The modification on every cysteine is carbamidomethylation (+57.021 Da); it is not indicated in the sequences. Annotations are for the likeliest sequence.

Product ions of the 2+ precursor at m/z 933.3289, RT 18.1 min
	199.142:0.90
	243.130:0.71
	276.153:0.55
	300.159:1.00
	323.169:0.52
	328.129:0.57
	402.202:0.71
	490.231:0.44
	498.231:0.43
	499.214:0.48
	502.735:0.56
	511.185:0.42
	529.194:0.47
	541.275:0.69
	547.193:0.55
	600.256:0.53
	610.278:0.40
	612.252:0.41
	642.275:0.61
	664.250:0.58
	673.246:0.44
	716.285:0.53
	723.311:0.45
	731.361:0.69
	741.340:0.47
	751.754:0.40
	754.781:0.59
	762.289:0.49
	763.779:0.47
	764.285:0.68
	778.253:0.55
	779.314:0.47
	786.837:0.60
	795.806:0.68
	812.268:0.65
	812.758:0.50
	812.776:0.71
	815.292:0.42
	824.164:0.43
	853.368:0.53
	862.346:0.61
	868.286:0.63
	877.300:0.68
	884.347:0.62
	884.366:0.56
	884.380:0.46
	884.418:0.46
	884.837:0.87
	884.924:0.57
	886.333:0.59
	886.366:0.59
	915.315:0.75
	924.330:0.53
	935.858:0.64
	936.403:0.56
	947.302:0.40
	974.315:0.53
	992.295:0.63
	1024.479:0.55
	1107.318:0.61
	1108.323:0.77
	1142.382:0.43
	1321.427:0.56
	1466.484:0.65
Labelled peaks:
276.153	y2 +EK
992.295	y8
1107.318	y9 +D
1321.427	y11 +DV
812.268	y15^2
243.130	b2 +IE
300.159	b3 +G
664.250	y6-98
1142.382	y10-64
868.286	y16-17^2
642.275	b7-18
741.340	b8-18
884.347	prec-98^2
924.330	prec-18^2
812.776	y15^2 isotope
1108.323	y9 isotope
Peptide call: IEGTGSDVDDDM[+15.9949]S[+79.9663]GDEK
P(correct): 50%
Neutral mass: 1864.643 Da

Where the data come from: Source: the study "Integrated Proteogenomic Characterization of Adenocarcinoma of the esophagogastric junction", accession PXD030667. Derived from Homo sapiens. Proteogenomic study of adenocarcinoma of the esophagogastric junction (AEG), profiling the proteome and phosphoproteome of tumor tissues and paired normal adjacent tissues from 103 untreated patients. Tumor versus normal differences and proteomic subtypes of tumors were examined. The protease here was trypsin. The peptides were measured on autoflex.